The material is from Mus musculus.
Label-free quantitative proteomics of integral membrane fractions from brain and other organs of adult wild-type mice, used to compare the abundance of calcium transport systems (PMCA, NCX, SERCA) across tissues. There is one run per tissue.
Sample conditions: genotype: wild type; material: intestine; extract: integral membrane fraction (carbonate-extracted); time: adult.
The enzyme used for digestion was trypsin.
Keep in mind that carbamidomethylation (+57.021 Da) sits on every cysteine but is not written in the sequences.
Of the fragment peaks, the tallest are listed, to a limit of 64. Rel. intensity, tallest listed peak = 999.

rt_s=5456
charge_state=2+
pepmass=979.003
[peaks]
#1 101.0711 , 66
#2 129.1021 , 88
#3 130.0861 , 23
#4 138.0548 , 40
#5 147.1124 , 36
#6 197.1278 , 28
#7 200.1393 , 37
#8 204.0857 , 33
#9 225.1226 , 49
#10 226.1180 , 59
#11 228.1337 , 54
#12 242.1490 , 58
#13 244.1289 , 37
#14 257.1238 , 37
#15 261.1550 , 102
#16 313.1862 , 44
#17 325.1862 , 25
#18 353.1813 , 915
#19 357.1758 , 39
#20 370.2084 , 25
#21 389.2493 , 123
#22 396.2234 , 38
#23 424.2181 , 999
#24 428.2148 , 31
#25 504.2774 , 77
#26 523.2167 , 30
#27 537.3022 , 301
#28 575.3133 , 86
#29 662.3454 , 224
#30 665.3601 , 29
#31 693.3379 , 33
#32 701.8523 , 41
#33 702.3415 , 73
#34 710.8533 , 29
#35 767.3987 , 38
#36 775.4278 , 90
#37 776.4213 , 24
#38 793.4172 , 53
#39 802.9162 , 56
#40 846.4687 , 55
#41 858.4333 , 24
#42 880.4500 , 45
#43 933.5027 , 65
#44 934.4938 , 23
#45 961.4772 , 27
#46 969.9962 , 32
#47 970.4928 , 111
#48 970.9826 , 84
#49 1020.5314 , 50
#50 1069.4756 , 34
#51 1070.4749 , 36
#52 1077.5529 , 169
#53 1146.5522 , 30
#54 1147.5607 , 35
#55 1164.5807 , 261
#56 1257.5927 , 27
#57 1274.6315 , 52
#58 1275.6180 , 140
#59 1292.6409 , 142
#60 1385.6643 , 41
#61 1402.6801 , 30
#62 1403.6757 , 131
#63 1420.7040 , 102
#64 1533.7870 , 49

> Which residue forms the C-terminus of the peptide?
That is lysine (K).

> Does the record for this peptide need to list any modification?
Yes, report cyclisation to pyroglutamate on the N-terminus.

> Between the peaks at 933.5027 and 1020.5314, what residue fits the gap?
The residue mass of serine (S) is 87.0320, which matches the gap of 87.0287.

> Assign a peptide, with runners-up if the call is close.
(-17.03)-QLQALQQSGSSALSADKNK
Probability correct: 99%

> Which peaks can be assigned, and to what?
| m/z | ion |
|---|---|
| 424.22 | b4 |
| 353.18 | b3 |
| 537.30 | b5 |
| 1164.58 | y12 |
| 662.35 | y6 |
| 1077.55 | y11 |
| 1292.64 | y13 |
| 1275.62 | y13-NH3 |
| 1403.68 | y14-NH3 |
| 389.25 | y3 |
| 970.49 | parent-NH3++ |
| 261.16 | y2 |
| 1420.70 | y14 |
| 775.43 | y7 |
| 129.10 | y1-H2O |
| 575.31 | y5 |
| 504.28 | y4 |
| 702.34 | y14-NH3++ |
| 101.07 | immonium Q |
| 933.50 | y9 |
| 242.15 | int LQ |
| 802.92 | y16++ |
| 846.47 | y8 |
| 793.42 | b7 |
| 1274.63 | y13-H2O |
| 1020.53 | y10 |
| 1533.79 | y15 |
| 225.12 | b2 |
| 880.45 | b8 |
| 313.19 | int LQA |
| 701.85 | y14-H2O++ |
| 767.40 | y15++ |
| 396.22 | a4 |
| 257.12 | int QQ |
| 244.13 | y2-NH3 |
| 147.11 | y1 |
| 1147.56 | y12-NH3 |
| 970.00 | parent-H2O++ |
| 1402.68 | y14-H2O |
| 710.85 | y14++ |
| 665.36 | b6 |
| 197.13 | a2 |
| 325.19 | a3 |
| 370.21 | int LQQ |
| 858.43 | y17-NH3++ |
| 130.09 | y1-NH3 |

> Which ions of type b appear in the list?
b2, b3, b4, b5, b6, b7 and b8.

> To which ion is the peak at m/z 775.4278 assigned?
The peak at m/z 775.4278 is the ion y7, which here means the last 7 residues (LSADKNK), charge 1+.

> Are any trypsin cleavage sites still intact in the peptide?
The count is 1, after K17.

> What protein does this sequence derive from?
Angiotensin-converting enzyme 2 (Ace2, Q8R0I0), residues 96 to 114.